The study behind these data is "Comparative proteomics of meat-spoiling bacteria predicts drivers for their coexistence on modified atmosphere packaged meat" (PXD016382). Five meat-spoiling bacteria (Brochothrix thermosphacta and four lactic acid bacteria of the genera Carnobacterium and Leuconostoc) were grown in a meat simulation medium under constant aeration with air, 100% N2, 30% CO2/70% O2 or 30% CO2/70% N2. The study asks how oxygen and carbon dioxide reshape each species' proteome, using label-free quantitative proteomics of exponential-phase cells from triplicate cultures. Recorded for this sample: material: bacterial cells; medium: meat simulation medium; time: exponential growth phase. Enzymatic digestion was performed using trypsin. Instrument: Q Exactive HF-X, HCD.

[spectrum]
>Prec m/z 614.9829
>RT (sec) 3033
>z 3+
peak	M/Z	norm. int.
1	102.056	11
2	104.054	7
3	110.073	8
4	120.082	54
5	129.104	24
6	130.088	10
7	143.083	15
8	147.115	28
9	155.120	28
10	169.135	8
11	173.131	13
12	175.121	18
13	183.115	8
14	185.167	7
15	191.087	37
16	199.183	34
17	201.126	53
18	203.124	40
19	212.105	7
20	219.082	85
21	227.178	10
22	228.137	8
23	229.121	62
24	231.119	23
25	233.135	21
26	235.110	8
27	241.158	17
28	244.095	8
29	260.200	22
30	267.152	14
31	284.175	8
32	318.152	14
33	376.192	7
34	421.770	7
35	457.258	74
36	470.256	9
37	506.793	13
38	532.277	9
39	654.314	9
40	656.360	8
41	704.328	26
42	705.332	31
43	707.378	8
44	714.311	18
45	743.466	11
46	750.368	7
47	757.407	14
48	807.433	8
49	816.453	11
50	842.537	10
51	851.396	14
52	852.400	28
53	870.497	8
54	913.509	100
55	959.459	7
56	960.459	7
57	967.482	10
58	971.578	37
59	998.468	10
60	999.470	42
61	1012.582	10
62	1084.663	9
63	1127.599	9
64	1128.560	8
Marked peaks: y1 +K 147.115, y2 +H 284.175, y3 +W 470.256, y5 +SV 656.360, y6 +T 757.407, y7 +L 870.497, y10 +GAE 1127.599, y13++ +NEE 750.368, b2 +VM 231.119, y1-H2O 129.104, y1-NH3 130.088, y2-NH3 267.152, a2 203.124, imm(E) 102.056, imm(M) 104.054, imm(H) 110.073
Leading candidate: VMINEEGAELTSVWHK
P(correct): 0.90
Formula: C81H127N21O26S
Precursor mass error: +15.5 ppm
Share of listed intensity explained: 18%
Bonds covered: 9 of 15
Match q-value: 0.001
Precursor neutral mass: 1841.927 Da
Order not fixed by the main ion series: V1-M2, N4-E6, G7-E9, S12-V13
Likely co-fragmented peptide: VEFFGDEIDR, charge 2, m/z 613.80; its peaks: y1 175.121, b2 229.121, b3 376.192, y4 532.277, y6 704.328, y7 851.396, y8 998.468